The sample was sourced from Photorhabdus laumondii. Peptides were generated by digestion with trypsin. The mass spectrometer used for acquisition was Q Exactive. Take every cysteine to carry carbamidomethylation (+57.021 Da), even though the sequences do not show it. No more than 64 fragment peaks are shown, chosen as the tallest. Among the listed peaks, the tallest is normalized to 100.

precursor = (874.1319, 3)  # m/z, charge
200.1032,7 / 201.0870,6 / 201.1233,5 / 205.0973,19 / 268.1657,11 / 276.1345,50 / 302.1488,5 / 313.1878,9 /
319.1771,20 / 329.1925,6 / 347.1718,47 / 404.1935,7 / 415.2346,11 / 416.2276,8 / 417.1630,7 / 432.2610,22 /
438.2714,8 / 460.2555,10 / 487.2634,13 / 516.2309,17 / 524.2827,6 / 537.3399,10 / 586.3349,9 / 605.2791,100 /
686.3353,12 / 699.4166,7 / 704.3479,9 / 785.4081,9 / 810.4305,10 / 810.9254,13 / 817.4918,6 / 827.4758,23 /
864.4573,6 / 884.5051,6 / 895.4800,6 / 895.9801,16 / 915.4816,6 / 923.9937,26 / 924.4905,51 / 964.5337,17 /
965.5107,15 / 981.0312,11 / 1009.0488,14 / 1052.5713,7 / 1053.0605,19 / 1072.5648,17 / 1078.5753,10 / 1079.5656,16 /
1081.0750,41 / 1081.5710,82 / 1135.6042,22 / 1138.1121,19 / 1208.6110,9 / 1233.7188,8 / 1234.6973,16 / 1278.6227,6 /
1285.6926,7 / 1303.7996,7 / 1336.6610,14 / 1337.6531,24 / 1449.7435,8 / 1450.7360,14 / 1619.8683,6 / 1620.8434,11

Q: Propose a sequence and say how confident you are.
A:
* FGAAIGSGIGGLGLIEENHGALVASGPR (near certain)

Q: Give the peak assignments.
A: 200.1032: y4-NH3++ | 205.0973: b2 | 276.1345: b3 | 313.1878: int(GAAI) | 319.1771: a4 | 329.1925: y3 | 347.1718: b4 | 416.2276: y4 | 432.2610: a5 | 460.2555: b5 | 487.2634: y5 | 586.3349: y6 | 699.4166: y7 | 810.4305: y16++ | 810.9254: y16++ isotope | 827.4758: y9 | 895.4800: y18++ | 915.4816: y19-NH3++ | 923.9937: y19++ | 924.4905: y19++ isotope | 964.5337: y10 | 1009.0488: y21++ | 1052.5713: y22++ | 1072.5648: y23-NH3++ | 1078.5753: y11 | 1081.0750: y23++ | 1081.5710: y23++ isotope | 1336.6610: y13 | 1449.7435: y14 | 1450.7360: y14 isotope

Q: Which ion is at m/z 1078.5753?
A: The m/z 1078.5753 peak is y11, meaning the last 11 residues (NHGALVASGPR), charge 1+.

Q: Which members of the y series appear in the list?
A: y3, y4, y5, y6, y7, y9, y10, y11, y13, y14, y16, y18, y19, y21, y22 and y23.